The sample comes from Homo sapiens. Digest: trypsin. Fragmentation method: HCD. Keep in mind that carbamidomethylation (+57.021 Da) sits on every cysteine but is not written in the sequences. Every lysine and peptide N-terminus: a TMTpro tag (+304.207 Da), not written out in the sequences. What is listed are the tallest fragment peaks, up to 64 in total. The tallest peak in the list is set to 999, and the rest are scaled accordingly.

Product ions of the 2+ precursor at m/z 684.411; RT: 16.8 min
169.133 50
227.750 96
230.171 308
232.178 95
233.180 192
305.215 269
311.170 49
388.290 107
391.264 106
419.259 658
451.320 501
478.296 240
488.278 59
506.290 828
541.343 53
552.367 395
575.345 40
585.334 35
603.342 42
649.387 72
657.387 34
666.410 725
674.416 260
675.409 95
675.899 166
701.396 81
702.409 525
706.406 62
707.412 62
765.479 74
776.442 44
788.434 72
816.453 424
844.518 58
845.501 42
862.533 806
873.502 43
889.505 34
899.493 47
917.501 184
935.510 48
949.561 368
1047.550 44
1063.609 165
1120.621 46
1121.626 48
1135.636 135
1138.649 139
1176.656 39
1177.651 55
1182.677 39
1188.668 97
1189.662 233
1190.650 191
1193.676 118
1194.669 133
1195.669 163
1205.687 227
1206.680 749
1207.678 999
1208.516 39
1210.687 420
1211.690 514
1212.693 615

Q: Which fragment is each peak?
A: 451.32: y1 +K, 552.37: y2 +T, 666.41: y3 +N, 765.48: y4 +V, 862.53: y5 +P, 949.56: y6 +S, 419.26: b1 +N, 506.29: b2 +S, 603.34: b3 +P, 702.41: b4 +V, 816.45: b5 +N, 917.50: b6 +T, 649.39: y3-NH3, 844.52: y5-H2O, 845.50: y5-NH3, 488.28: b2-H2O, 585.33: b3-H2O, 899.49: b6-H2O, 391.26: a1, 478.30: a2, 575.35: a3, 674.42: a4, 889.51: a6, 675.41: p-H2O(2+), 675.90: p-NH3(2+), 311.17: internal PVN, 305.22: cleaved tag

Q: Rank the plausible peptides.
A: NSPVNTK
How sure: 0.99

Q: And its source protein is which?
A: Actin-related protein 2/3 complex subunit 5-like protein (ARPC5L, Q9BPX5), residues 63 to 69.